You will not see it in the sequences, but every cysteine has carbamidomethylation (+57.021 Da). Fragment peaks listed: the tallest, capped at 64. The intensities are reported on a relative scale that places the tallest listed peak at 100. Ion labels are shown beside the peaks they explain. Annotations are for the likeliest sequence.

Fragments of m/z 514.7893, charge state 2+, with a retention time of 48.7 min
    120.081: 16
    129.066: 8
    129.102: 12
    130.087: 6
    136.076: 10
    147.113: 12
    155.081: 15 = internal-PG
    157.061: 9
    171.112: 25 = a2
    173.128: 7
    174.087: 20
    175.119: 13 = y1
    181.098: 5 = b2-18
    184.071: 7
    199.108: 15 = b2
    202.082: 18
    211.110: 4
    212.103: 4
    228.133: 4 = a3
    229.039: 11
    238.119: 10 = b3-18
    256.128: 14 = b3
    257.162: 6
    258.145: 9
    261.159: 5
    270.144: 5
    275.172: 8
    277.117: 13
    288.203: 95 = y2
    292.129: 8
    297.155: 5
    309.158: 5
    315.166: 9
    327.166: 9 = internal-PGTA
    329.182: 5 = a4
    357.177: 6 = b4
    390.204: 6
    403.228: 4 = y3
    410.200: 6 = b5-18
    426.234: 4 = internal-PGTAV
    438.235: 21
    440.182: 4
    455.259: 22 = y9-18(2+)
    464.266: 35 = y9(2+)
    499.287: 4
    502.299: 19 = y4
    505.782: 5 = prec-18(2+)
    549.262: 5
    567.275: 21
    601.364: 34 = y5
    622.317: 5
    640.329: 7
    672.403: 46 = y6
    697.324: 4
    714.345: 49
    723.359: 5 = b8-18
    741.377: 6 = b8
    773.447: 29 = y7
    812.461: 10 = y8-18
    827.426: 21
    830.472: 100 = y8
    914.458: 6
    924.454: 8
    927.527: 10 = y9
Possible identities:
- TPGTAVVDLR	very strong
Precursor mass error: -2.1 ppm; Share of listed intensity explained: 59%; Cleavages seen: 9 of 9; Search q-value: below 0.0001; Source protein: Protein bassoon (BSN, Q9UPA5); Location: 1660-1669; Organism: Homo sapiens; Precursor neutral mass: 1027.564 Da; Order not shown by the fragments: none
Probably co-isolated: NSLFEYQK (2+, m/z 514.76): y1 147.113 | b2 202.082 | y2 275.172 | b3 315.166 | y3 438.235 | y4 567.275 | y5 714.345 | y6 827.426 | y7 914.458

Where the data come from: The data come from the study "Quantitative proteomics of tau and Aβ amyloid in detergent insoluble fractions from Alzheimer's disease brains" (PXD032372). Species: Homo sapiens. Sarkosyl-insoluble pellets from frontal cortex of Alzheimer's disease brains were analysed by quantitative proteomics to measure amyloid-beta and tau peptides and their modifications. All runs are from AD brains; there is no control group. The sample: material: frontal cortex; clinical group: Alzheimer's disease. The protease here was trypsin. Spectra were acquired by HCD fragmentation; the instrument was Orbitrap Eclipse.